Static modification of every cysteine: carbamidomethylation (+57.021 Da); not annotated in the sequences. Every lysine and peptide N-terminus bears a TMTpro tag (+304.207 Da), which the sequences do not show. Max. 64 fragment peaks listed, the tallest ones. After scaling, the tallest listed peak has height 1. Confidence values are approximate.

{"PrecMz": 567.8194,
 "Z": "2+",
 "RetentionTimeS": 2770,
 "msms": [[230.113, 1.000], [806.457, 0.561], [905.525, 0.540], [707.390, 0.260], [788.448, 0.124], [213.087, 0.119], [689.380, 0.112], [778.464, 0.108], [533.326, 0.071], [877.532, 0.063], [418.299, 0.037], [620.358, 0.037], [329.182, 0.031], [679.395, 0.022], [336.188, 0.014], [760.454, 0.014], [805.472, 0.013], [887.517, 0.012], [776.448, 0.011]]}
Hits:
1. LDSSVVPN (99%)
Modified residues: only the fixed ones
Chemical formula: C43[13C]7H84N10[15N]2O17
Error: -0.9 ppm
Share of listed intensity explained: 98%
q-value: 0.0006
Protein match: Tenascin-R (Tnr, Q8BYI9)
Taxon: Mus musculus
Peptide ends: one end was not made by the enzyme
Residues the ladder does not order: P7-N8
Assignments: y2-17 at 213.087; y2 at 230.113; y3 at 329.182; b1 at 418.299; b2 at 533.326; b3 at 620.358; a4 at 679.395; b4-18 at 689.380; b4 at 707.390; a5 at 778.464; b5-18 at 788.448; b5 at 806.457; a6 at 877.532; b6-18 at 887.517; b6 at 905.525

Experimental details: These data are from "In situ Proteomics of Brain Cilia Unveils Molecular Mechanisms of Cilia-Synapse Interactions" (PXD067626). The sample was obtained from Mus musculus. Conditions of this sample: extract: streptavidin-enriched biotinylated proteins; fraction: fraction 3. The protein sample was treated with trypsin for digestion. Which fragmentation method? HCD.